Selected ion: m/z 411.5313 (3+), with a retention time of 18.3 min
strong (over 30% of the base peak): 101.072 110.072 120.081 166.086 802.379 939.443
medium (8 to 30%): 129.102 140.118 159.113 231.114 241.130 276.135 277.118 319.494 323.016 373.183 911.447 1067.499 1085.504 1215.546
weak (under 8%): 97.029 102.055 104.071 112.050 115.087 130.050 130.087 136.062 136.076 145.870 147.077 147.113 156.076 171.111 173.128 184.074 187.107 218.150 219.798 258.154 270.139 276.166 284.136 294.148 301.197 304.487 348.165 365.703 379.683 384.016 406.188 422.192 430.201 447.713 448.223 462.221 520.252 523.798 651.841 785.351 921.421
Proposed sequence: TRDGTRDHQF
How sure: 99%
Alternative assignments: none in contention
Modified residues: none | Chemical formula: C50H77N19O18 | Intensity explained: 70% | Bonds covered: 6 of 9 | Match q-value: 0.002 | Species: Homo sapiens | Residues the ladder does not order: T1-R2, T5-D7
Ions assigned: [(101.072, "Imm-Q"), (110.072, "Imm-H"), (120.081, "Imm-F"), (166.086, "y1"), (241.130, "b2-17"), (258.154, "b2"), (276.135, "y2-18"), (277.118, "y2-17"), (294.148, "y2"), (373.183, "b3"), (422.192, "y7-17^2"), (430.201, "b4"), (785.351, "b7-17"), (802.379, "b7"), (911.447, "a8"), (921.421, "b8-18"), (939.443, "b8"), (1067.499, "b9")]

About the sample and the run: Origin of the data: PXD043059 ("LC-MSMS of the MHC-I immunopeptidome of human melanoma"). Organism of origin: Homo sapiens. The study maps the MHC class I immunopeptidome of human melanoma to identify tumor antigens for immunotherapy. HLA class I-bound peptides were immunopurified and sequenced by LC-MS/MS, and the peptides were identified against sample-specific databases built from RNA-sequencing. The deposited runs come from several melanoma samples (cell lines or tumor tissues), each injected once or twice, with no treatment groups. Sample details: extract: MHC class I immunoprecipitated peptides. Peptides analyzed as is, no protease digest. The mass spectrometer used for acquisition was orbitrap.